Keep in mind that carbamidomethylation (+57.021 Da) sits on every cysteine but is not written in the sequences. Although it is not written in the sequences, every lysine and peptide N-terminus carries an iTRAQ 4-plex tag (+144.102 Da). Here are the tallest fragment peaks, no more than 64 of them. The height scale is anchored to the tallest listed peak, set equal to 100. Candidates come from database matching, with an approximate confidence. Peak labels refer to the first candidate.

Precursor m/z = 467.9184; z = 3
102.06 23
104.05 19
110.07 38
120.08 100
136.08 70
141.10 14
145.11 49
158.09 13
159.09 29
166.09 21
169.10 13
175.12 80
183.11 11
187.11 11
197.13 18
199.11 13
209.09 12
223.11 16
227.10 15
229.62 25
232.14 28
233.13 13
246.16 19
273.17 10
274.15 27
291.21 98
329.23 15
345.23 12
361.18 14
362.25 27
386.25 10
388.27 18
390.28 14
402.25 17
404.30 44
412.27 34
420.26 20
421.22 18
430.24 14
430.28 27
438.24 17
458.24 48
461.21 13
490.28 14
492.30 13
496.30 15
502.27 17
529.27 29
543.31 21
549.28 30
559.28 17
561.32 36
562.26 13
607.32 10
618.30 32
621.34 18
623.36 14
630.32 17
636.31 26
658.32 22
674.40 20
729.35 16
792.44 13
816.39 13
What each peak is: y1 +R = 175.12, y4 +AHI = 496.30, b1 +T = 246.16, b3 +PF = 490.28, y1-17 = 158.09, imm. M = 104.05, imm. H = 110.07, imm. F = 120.08, tag ion = 145.11
First choice: TPFLGDMAHIR
Confidence: 90%
Chemical formula: C60[13C]3H100N17[15N]O16S; Calculated mass: 1400.7356 Da; Error: -1.6 ppm; Explained intensity: 22%; Bond coverage: 4 of 10; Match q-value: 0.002; Protein: 5'-nucleotidase domain containing 2 (Nt5dc2, A0A2I3BR81); Residues: 543-553; Taxon: Mus musculus; Precursor neutral mass: 1400.733 Da; Stretches of unproven order: P2-F3, L4-M7, A8-I10

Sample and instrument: The biological source of the sample is Mus musculus. Recorded for this sample: material: sperm; itraq mix: Cmtm4 knockout and wild type. Digestion of the proteins employed trypsin. Data were collected on Q Exactive.